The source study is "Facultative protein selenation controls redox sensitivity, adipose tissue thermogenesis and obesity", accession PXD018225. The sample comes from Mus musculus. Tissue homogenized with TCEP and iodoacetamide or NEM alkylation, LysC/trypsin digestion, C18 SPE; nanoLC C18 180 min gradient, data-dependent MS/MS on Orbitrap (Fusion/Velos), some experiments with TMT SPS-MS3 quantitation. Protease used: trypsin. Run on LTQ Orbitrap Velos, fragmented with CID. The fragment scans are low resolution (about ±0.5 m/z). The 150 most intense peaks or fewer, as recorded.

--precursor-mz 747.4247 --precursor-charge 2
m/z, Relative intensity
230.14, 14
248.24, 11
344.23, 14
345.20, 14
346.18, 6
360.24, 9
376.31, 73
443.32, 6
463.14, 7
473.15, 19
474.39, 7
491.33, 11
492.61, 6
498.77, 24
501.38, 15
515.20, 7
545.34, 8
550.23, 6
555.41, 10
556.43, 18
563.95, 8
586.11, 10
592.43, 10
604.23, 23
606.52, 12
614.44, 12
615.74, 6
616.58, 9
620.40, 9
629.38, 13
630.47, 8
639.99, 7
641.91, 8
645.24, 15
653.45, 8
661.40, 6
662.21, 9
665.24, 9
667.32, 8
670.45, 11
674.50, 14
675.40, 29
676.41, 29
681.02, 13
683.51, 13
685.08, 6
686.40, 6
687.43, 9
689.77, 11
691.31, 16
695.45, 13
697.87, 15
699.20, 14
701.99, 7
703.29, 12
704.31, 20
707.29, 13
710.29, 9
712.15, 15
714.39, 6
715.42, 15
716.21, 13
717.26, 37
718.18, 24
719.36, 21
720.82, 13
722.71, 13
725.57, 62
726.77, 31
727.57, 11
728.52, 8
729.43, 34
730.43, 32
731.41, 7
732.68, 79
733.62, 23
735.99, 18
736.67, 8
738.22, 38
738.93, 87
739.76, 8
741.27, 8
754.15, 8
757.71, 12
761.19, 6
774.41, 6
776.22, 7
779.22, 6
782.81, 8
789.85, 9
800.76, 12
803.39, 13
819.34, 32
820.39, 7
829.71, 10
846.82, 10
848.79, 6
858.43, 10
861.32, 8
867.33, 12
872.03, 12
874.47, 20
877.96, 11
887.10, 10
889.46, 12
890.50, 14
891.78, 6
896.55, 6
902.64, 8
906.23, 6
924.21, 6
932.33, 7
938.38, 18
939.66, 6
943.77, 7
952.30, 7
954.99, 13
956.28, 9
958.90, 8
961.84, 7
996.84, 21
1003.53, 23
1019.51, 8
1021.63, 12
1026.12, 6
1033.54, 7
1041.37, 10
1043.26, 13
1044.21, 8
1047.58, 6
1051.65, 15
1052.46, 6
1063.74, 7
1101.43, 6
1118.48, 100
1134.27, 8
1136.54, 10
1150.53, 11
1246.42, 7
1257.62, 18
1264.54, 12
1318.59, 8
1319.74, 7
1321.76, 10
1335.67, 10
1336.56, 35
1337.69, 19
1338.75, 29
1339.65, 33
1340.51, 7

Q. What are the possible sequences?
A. [TMT6plex]-DQFQAALDK[TMT6plex]
How sure: 95%
Could also be: none

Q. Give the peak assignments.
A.
376.31,y1
491.33,y2
604.23,y3
675.40,y4
874.47,y6
1021.63,y7
473.15,b2
620.40,b3
819.34,b5
890.50,b6
1003.53,b7
1118.48,b8
729.43,y5-NH3
1101.43,b8-NH3
738.22,precursor-H2O(2+)
820.39,b5 iso1

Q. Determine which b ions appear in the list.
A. b2, b3, b5, b6, b7 and b8.